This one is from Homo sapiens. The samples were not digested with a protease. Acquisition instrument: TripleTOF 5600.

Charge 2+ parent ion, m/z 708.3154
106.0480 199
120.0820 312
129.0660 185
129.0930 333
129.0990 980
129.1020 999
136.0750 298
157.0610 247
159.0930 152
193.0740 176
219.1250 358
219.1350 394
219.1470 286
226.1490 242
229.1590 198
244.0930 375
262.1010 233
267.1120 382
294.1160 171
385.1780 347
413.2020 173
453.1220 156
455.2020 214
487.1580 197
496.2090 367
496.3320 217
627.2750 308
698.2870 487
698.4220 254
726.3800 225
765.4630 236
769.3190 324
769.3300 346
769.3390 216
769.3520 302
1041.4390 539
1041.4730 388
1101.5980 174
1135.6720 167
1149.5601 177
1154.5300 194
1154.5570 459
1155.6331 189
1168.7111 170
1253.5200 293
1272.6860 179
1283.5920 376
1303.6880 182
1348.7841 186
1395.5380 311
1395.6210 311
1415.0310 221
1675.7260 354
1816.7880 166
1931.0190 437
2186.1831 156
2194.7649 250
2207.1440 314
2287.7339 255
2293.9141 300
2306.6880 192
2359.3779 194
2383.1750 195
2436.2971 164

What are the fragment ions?
262.1010  y2 +EN
1149.5601  y12
267.1120  b2 +HE
496.2090  b5 +SAA
627.2750  b6 +M
698.2870  b7 +A
769.3300  b8 +A
385.1780  b8 2+
1041.4390  b11 +SAN
1154.5300  b12 +I
1283.5920  b13 +E
244.0930  y2-H2O
455.2020  b10-H2O 2+

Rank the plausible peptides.
HESAAMAASANIEN, confident

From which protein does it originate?
Porimin (TMEM123, Q8N131), residues 27 to 40.

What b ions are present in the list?
b2, b5, b6, b7, b8, b11, b12 and b13.

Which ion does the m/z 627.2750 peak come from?
The signal at m/z 627.2750 corresponds to b6, namely the first 6 residues (HESAAM), charge 1+.

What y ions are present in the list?
y2 and y12.